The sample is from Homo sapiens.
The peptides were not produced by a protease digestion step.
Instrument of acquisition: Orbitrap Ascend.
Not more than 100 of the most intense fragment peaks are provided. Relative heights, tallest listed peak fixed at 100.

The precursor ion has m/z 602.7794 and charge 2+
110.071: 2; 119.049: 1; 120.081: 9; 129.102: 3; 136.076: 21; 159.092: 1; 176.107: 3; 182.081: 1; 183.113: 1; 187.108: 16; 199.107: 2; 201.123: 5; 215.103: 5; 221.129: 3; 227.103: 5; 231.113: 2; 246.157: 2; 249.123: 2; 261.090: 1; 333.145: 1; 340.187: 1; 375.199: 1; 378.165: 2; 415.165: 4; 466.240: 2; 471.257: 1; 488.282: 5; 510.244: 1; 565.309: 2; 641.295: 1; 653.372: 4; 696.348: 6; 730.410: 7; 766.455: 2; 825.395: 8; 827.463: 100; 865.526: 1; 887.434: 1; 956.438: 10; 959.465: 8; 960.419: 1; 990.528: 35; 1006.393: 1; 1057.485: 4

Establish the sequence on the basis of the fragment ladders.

Neutral mass 1203.544 Da (precursor m/z 602.7794, 2+).

The y series is read from the C-terminus and starts from water plus a proton (19.018):
y1 182.081: +163.063 = Y
y3 466.240: +284.159 = a gap that fits Q + R (order open)
y4 565.309: +99.069 = V
y5 696.348: +131.039 = M
y6 825.395: +129.047 = E
y7 956.438: +131.043 = M
y8 1057.485: +101.047 = T
Step from the final y ion to the whole peptide (MH+): 147.07 = F

The steps fix FTMEMV{284.159}Y, where a mass stands for residues that they leave open.

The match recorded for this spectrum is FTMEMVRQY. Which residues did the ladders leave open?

284.159: RQ, 284.160 by calculation
Whole peptide: calculated 1203.542 Da, measured 1203.544.

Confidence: confident
Ion assignments: 120.081 -> imm(F); 136.076 -> imm(Y); 182.081 -> y1; 221.129 -> a2; 231.113 -> b2-H2O; 249.123 -> b2; 466.240 -> y3; 565.309 -> y4; 696.348 -> y5; 825.395 -> y6; 956.438 -> y7; 1057.485 -> y8
Looks chimeric with: DVYPEIIERA [z=2] - 215.103 -> b2; 246.157 -> y2; 375.199 -> y3; 378.165 -> b3; 488.282 -> y4; 730.410 -> y6; 827.463 -> y7; 990.528 -> y8